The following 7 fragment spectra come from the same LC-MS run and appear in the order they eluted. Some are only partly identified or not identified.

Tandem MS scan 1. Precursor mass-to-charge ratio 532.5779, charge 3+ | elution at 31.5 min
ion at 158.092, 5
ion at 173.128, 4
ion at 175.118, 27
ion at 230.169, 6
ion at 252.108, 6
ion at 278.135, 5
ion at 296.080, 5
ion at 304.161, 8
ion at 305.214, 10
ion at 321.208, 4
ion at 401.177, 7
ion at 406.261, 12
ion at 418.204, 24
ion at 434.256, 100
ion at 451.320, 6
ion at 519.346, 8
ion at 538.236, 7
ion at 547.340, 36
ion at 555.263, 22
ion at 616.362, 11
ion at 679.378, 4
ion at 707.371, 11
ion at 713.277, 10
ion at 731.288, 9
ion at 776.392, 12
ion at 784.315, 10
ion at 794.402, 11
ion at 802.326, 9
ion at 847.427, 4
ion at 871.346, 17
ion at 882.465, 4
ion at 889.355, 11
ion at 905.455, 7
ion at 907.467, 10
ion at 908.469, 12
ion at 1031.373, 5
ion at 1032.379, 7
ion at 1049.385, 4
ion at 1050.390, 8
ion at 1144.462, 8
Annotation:
m/z 175.118: y1
m/z 304.161: y2
m/z 418.204: y3
m/z 731.288: y5
m/z 802.326: y6
m/z 889.355: y7
m/z 1049.385: y8
m/z 434.256: b1
m/z 547.340: b2
m/z 707.371: b3
m/z 794.402: b4
m/z 158.092: y1-NH3
m/z 401.177: y3-NH3
m/z 713.277: y5-H2O
m/z 784.315: y6-H2O
m/z 871.346: y7-H2O
m/z 1031.373: y8-H2O
m/z 1144.462: y9-H2O
m/z 776.392: b4-H2O
m/z 847.427: b5-H2O
m/z 406.261: a1
m/z 519.346: a2
m/z 679.378: a3
m/z 305.214: intact tag
Match: (tmtpro)-ELC(cam)SAC(cam)H(ox)NER
Confidence: 35%
Next best: nothing close
Measured neutral mass: 1594.712 Da

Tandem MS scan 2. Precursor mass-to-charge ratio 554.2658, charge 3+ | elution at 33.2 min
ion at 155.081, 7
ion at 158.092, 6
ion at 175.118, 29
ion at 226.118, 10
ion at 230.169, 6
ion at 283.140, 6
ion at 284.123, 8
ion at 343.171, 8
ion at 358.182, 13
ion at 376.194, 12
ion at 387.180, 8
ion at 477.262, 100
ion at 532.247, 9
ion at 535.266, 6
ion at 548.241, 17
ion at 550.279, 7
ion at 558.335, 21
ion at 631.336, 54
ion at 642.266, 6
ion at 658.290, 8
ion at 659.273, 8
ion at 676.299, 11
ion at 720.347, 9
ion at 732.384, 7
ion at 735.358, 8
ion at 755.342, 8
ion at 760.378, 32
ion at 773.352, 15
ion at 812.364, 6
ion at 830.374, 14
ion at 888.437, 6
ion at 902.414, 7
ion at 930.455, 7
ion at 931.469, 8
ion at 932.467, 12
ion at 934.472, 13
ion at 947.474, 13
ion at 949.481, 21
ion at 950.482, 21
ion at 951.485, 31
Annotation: no ion series assigned
Match: none found
Measured neutral mass: 1659.776 Da

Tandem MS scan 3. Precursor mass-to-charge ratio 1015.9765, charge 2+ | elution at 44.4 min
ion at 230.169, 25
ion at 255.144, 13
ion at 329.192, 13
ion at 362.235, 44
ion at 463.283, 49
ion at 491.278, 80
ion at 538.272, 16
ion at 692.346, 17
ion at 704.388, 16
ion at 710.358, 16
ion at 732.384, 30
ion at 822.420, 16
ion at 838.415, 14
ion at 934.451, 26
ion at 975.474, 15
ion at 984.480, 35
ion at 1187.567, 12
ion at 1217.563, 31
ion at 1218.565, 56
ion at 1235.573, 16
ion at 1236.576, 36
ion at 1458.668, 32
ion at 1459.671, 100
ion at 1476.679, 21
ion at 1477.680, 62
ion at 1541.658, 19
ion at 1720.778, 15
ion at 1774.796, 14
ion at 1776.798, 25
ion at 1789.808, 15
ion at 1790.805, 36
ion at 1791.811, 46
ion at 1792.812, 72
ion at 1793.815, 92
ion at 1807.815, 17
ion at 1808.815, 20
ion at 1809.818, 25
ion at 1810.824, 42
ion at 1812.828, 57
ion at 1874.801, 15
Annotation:
m/z 329.192: y3
m/z 362.235: b1
m/z 491.278: b2
m/z 732.384: b5
m/z 255.144: y2-NH3
m/z 463.283: a2
m/z 704.388: a5
Match: (tmtpro)-GEPGSP(ox)GENGAP(ox)GQMGPR
Confidence: 25%
Next best: (tmtpro)-GEP(ox)GSP(ox)GENGAPGQMGPR (prob. 10%)
The peaks do not settle the modification site.
Measured neutral mass: 2029.938 Da

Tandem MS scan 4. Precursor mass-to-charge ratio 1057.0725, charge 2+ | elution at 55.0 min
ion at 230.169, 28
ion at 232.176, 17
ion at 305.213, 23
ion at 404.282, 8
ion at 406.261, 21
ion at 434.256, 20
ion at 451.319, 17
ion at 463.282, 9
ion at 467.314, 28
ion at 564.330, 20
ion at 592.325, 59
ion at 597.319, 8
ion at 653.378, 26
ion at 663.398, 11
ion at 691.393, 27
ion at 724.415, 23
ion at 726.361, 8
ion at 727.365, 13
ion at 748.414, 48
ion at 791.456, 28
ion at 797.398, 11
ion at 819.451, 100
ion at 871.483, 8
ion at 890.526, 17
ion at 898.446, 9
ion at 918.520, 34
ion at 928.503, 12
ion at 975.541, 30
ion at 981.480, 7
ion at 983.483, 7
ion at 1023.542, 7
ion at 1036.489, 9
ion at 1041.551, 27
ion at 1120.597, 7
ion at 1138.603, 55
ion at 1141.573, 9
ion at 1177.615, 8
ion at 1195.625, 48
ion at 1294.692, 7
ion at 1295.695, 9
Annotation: no ion series assigned
Match: unknown
Measured neutral mass: 2112.130 Da

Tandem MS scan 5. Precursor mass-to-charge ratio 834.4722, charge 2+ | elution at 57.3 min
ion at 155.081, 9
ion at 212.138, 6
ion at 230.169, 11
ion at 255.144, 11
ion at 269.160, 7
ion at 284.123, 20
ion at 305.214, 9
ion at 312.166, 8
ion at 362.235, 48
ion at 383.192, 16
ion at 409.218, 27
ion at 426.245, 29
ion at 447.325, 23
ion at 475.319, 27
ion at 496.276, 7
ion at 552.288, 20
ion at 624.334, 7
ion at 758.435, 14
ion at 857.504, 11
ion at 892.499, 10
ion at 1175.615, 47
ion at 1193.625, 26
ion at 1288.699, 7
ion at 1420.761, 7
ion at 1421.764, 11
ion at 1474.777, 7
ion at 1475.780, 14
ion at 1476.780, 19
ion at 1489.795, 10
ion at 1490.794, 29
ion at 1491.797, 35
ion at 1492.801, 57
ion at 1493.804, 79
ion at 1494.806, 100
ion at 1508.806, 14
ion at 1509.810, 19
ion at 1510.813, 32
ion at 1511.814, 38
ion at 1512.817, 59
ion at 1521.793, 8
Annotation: no ion series assigned
Match: not identified
Measured neutral mass: 1666.930 Da

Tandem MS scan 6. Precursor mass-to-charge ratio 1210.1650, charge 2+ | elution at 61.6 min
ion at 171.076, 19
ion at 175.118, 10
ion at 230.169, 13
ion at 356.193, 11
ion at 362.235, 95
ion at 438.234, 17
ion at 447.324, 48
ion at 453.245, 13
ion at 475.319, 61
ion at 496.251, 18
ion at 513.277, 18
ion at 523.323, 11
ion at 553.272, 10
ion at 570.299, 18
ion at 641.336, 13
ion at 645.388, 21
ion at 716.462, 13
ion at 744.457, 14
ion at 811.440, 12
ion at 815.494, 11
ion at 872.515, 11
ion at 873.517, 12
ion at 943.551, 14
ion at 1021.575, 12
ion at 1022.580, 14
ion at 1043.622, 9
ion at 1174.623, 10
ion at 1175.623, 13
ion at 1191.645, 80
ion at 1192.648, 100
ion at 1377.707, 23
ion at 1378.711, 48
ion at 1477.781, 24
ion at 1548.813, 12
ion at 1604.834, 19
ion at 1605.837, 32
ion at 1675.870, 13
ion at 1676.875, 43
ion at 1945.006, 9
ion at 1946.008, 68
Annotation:
m/z 175.118: y1
m/z 513.277: y5
m/z 570.299: y6
m/z 641.336: y7
m/z 811.440: y9
m/z 1021.575: y11
m/z 1191.645: y13
m/z 1377.707: y15
m/z 1604.834: y18
m/z 1675.870: y19
m/z 1945.006: y22
m/z 362.235: b1
m/z 475.319: b2
m/z 645.388: b4
m/z 744.457: b5
m/z 815.494: b6
m/z 872.515: b7
m/z 943.551: b8
m/z 496.251: y5-NH3
m/z 553.272: y6-NH3
m/z 1174.623: y13-NH3
m/z 1477.781: b14-H2O
m/z 447.324: a2
m/z 716.462: a5
m/z 171.076: internal-P(ox)G
m/z 438.234: internal-P(ox)GPLG
m/z 1022.580: y11 isotope
m/z 1175.623: y13-NH3 isotope
m/z 1192.648: y13 isotope
m/z 1605.837: y18 isotope
Match: (tmtpro)-GLP(ox)GVAGAVGEP(ox)GPLGIAGPP(ox)GAR
Confidence: 70%
Next best: nothing close
Measured neutral mass: 2418.315 Da

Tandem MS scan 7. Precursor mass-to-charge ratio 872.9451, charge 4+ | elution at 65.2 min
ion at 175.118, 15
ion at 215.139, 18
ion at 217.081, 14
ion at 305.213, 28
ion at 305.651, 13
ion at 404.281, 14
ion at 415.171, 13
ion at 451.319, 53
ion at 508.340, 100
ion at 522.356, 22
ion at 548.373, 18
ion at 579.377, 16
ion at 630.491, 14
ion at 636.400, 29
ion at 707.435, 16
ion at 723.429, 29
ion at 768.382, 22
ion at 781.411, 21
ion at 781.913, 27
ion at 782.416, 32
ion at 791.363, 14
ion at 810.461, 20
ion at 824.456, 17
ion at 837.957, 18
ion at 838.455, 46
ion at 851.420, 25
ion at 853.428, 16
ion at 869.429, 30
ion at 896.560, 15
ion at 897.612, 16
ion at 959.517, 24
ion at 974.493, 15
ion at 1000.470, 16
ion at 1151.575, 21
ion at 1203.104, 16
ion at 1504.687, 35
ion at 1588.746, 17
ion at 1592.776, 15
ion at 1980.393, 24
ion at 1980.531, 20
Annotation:
m/z 451.319: y1
m/z 508.340: y2
m/z 579.377: y3
m/z 636.400: y4
m/z 723.429: y5
m/z 810.461: y6
m/z 781.411: b10^2
m/z 837.957: b11^2
m/z 215.139: a2
m/z 415.171: internal-YHN
m/z 305.213: intact tag
m/z 781.913: b10^2 isotope
m/z 782.416: b10^2 2nd isotope
Match: LEK(tmtpro)EIETYHNLLEGGQEDFESSGAGK(tmtpro)
Confidence: 90%
Next best: nothing close
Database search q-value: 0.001; Measured neutral mass: 3487.751 Da; Order not fixed by the main ion series: L1-N10, L12-E20

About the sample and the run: The sample under study is from Homo sapiens. The study asks whether the natural product sanglifehrin A, which targets the collagen chaperone cyclophilin B, reduces collagen secretion by activated myofibroblasts. The secreted proteins of TGF-beta1-stimulated IMR-90 lung fibroblasts, with and without sanglifehrin A, were profiled by TMT-labelled quantitative proteomics. Each run holds a fraction of one multiplexed pool. Conditions of this sample: strain: IMR-90; material: lung fibroblast culture supernatant (secretome); method: TMT multiplexed, Orbitrap Fusion Lumos; extract: tryptic peptides. Proteolytic enzyme: trypsin.